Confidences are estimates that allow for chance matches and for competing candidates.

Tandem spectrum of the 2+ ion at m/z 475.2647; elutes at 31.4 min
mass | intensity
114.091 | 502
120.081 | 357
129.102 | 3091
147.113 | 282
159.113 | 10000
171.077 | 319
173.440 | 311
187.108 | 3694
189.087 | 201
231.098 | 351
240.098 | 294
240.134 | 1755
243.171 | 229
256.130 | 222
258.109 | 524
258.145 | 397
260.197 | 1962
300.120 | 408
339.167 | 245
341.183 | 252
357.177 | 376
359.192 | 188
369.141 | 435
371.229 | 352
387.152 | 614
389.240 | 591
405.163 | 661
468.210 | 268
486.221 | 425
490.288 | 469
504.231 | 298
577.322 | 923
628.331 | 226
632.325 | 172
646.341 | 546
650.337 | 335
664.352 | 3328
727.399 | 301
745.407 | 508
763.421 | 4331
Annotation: 159.113: a2, 763.421: y7, 187.108: b2, 664.352: y6, 260.197: y2, 240.134: int EK-H2O, 577.322: y5, 405.163: int SSTE, 389.240: y3, 646.341: y6-H2O, 745.407: y7-H2O, 114.091: y1-H2O, 490.288: y4, 258.145: int EK, 371.229: y3-H2O, 231.098: int TE, 171.077: int ST-H2O, 341.183: int TEK-H2O, 243.171: y2-NH3, 189.087: int ST, 359.192: int TEK
Best candidate: SVVSSTEKL - confident
PTMs: none
Formula: C40H72N10O16
Monoisotopic mass: 948.5128 Da
Error: +2.2 ppm
Bonds covered: 6 of 8
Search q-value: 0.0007
From protein: SH3 domain-containing kinase-binding protein 1 (SH3KBP1, Q96B97)
Position in protein: 468-476
Organism: Homo sapiens

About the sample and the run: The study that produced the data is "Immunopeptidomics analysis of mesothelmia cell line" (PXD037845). The sample was prepared from Homo sapiens. The spectra come from peptides that were not subjected to protease digestion. Spectra were acquired on Orbitrap Fusion.